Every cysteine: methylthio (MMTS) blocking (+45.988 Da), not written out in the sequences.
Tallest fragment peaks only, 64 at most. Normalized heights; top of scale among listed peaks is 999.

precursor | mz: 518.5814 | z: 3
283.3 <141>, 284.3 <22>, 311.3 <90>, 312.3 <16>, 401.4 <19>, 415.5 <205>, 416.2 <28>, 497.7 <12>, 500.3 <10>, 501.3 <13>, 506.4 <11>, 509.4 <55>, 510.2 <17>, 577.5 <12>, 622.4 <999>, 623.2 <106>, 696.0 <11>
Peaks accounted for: 283.3: a2; 311.3: b2; 415.5: y10 3+; 509.4: y8 2+; 622.4: y10 2+
Assignment: YFPEPEKFDPER
P(correct): 90%
Mods: none
Formula: C73H100N16O22
Error: +1.6 ppm
Intensity explained: 84%
Backbone bonds with an ion: 2 of 11
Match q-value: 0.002
Neutral mass: 1552.722 Da

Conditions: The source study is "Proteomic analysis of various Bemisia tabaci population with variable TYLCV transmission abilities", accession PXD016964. Organism(s): Bemisia tabaci. Recorded for this sample: material: whole adult insects; medium: cotton seedlings. Protease used: trypsin. Instrument: LTQ Orbitrap Velos. The fragment scans are low resolution (about ±0.5 m/z).